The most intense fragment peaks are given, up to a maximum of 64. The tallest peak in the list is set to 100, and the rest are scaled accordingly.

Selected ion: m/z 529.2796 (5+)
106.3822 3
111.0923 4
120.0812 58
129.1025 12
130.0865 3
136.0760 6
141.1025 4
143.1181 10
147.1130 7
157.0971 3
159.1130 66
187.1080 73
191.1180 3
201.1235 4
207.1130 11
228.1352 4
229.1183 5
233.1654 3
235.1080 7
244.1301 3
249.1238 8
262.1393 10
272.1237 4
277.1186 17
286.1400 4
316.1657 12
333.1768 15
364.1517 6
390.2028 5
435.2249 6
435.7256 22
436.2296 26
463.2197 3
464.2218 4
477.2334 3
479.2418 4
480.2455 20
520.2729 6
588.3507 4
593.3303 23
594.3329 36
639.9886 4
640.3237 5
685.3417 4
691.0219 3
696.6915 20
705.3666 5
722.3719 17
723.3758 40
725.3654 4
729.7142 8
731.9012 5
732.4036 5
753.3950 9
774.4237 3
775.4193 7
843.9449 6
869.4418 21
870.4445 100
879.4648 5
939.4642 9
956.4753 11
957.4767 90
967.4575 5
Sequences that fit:
* IDGVAVGLC[Carbamidomethyl]AHSPYLRPFTLHYR, 99%
Error: +1.1 ppm
Intensity explained: 24%
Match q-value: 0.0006
Protein match: Uridine diphosphate glucose pyrophosphatase NUDT14 (Nudt14, Q9D142)
Position in protein: 4-26
Ion assignments: 120.0812 = F immonium | 136.0760 = Y immonium | 201.1235 = a2 | 228.1352 = int GVA | 229.1183 = b2 | 272.1237 = int DGV | 286.1400 = b3 | 593.3303 = y9-17^2+ | 639.9886 = y15^3+ | 640.3237 = y15^3+ M+1 | 696.6915 = y17^3+ | 723.3758 = b20^3+ | 729.7142 = y18^3+ | 731.9012 = y11^2+ | 732.4036 = y11^2+ M+1 | 753.3950 = y19^3+ | 775.4193 = y12^2+ | 843.9449 = y13^2+ | 879.4648 = y14^2+
Probably co-isolated: VSFELFADK (2+, m/z 528.27): 147.1130 = y1 | 187.1080 = b2 | 262.1393 = y2 | 333.1768 = y3 | 463.2197 = b4 | 480.2455 = y4 | 722.3719 = y6 | 869.4418 = y7 | 956.4753 = y8

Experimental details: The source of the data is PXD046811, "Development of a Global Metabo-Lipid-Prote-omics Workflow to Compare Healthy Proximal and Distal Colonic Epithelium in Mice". Species of origin: Mus musculus. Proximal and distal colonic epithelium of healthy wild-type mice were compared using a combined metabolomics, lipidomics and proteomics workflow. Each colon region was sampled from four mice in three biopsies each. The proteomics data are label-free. Conditions of this sample: genotype: wild type; health: healthy. Digestion was done with trypsin. How were the spectra acquired? On Q Exactive HF-X, using HCD.